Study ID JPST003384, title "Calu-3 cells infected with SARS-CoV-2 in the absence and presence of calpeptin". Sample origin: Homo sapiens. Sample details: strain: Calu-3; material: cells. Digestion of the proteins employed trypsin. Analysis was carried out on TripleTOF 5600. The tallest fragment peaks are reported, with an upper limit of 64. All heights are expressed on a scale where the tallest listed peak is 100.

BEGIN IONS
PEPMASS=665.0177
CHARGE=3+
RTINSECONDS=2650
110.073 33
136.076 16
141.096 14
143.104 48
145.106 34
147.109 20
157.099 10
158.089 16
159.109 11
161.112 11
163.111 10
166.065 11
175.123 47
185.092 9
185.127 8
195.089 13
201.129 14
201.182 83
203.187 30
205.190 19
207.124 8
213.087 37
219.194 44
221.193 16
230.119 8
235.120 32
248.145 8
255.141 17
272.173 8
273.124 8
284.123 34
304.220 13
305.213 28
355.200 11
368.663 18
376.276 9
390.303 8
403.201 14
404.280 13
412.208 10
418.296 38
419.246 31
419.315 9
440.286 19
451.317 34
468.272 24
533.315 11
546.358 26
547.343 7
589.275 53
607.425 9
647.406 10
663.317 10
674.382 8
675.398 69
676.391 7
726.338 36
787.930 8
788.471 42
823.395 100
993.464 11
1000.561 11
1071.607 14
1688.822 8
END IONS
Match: (+304.21)-LQELPDAVPHGEMPR
Confidence: very high
Mods: an iTRAQ 8-plex tag on the N-terminus | Formula: C80[13C]7H141N24[15N]O26S | Intensity explained: 38% | Bonds covered: 10 of 14 | Protein: DNA replication licensing factor MCM5 (MCM5, P33992) | Residues: 229-243 | Observed mass: 1992.031 Da | Residues whose order the peaks leave open: P5-D6, G11-M13, P14-R15
Fragment annotation: 272.173 y2; 589.275 y5; 726.338 y6; 823.395 y7; 418.296 b1; 546.358 b2; 675.398 b3; 788.471 b4; 1000.561 b6; 1071.607 b7; 255.141 y2-NH3; 390.303 a1; 647.406 a3; 284.123 int PDA; 110.073 imm. H; 305.213 intact tag